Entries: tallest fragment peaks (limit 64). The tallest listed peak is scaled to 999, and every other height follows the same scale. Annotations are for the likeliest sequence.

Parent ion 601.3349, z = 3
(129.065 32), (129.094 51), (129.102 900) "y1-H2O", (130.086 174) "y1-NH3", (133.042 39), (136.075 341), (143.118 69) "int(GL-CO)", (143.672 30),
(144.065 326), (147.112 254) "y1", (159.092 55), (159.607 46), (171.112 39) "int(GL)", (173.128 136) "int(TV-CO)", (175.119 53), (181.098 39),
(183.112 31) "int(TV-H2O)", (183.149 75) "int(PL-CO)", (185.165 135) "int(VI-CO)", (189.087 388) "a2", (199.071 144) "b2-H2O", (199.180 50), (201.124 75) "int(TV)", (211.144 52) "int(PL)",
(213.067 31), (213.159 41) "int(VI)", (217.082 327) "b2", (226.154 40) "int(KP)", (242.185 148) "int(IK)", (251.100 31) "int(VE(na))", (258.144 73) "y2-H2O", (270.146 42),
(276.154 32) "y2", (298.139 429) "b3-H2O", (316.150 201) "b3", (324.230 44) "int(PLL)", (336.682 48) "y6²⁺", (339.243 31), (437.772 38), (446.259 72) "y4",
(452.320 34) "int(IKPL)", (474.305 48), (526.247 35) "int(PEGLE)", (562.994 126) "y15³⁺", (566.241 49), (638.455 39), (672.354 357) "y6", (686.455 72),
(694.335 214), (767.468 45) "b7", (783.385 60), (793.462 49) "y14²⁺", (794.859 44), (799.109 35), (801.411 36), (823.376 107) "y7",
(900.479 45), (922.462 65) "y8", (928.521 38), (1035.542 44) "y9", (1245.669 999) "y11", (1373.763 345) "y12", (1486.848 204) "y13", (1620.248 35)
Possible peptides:
1. DTVIKPLLVEPEGLEK with a sodium ion in place of a proton (+21.982 Da); the site is not settled | 90%
From protein: Alpha-2-macroglobulin (A2M, P01023) | Neutral mass: 1800.983 Da

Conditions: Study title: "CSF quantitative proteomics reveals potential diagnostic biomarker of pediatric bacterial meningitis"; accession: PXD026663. The sample originates from Homo sapiens. Recorded for this sample: material: cerebrospinal fluid. Proteins were cut into peptides with trypsin. The mass spectrometer used for acquisition was Q Exactive. Fragments with a clear isotope pattern were recalculated as singly charged ions.